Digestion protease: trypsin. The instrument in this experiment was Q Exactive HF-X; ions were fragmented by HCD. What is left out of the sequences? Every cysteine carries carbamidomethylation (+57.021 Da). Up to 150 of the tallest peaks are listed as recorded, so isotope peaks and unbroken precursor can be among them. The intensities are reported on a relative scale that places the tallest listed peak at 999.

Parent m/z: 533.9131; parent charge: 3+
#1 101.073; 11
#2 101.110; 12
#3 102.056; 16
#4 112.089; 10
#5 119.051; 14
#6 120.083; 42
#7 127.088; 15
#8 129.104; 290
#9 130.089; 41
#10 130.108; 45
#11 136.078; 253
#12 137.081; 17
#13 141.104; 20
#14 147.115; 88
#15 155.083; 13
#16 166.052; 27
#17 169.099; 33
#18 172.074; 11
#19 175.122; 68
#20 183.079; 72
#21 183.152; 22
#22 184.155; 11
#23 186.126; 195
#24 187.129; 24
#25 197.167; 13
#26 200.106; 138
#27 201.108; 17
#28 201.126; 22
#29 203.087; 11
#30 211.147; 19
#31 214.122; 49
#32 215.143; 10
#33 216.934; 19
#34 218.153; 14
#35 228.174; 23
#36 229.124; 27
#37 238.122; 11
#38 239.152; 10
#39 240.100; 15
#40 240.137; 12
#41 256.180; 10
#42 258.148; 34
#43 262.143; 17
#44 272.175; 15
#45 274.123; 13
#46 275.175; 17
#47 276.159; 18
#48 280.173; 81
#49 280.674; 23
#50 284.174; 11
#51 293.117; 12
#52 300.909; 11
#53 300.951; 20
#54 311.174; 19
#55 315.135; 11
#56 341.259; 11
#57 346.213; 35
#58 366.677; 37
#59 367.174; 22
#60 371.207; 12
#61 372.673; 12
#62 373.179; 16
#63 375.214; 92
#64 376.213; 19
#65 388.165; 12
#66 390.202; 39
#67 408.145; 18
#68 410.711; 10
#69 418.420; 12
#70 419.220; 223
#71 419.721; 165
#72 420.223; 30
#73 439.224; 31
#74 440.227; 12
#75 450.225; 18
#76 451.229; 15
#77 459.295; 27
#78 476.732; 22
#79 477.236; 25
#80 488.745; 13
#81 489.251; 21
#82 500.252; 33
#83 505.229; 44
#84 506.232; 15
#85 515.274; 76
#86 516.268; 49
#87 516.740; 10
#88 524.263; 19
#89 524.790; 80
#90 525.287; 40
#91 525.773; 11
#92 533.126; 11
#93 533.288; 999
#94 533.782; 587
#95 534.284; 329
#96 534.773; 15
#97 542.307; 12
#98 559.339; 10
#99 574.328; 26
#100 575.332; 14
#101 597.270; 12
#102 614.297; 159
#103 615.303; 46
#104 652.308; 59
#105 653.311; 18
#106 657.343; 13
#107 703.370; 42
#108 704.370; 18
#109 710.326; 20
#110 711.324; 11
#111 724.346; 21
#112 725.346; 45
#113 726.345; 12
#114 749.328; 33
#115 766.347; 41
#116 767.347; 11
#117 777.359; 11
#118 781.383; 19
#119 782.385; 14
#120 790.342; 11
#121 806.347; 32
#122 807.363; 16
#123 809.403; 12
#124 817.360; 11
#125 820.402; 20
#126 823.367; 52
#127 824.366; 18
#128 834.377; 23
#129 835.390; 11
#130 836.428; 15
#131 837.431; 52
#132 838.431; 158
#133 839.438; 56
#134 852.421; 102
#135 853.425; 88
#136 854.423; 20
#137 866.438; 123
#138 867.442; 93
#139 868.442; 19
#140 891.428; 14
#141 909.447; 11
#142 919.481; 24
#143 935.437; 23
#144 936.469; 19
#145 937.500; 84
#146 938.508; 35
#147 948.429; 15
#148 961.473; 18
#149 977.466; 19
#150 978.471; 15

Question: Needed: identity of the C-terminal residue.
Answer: Lysine, K.

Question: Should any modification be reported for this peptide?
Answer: None.

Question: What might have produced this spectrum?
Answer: VRDENYGNFDNEK 99%

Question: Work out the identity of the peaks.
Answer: 129.104 -> y1-H2O+, 136.078 -> imm Y, 614.297 -> b5+, 147.115 -> y1+, 652.308 -> y5+, 823.367 -> y7+, 615.303 -> b5+ isotope, 130.108 -> y1-H2O+ isotope, 505.229 -> y4+, 120.083 -> imm F, 766.347 -> y6+, 130.089 -> y1-NH3+, 390.202 -> y3+, 258.148 -> y2-H2O+, 500.252 -> b4+, 806.347 -> y7-NH3+, 834.377 -> b7+, 276.159 -> y2+, 653.311 -> y5+ isotope, 824.366 -> y7+ isotope, 137.081 -> imm Y isotope, 102.056 -> imm E, 373.179 -> y3-NH3+, 948.429 -> b8+, 506.232 -> y4+ isotope, 597.270 -> b5-NH3+, 101.110 -> imm K, 371.207 -> b3+, 777.359 -> b6+, 817.360 -> b7-NH3+, 767.347 -> y6+ isotope, 239.152 -> b2-NH3+, 256.180 -> b2+, 112.089 -> imm R-NH3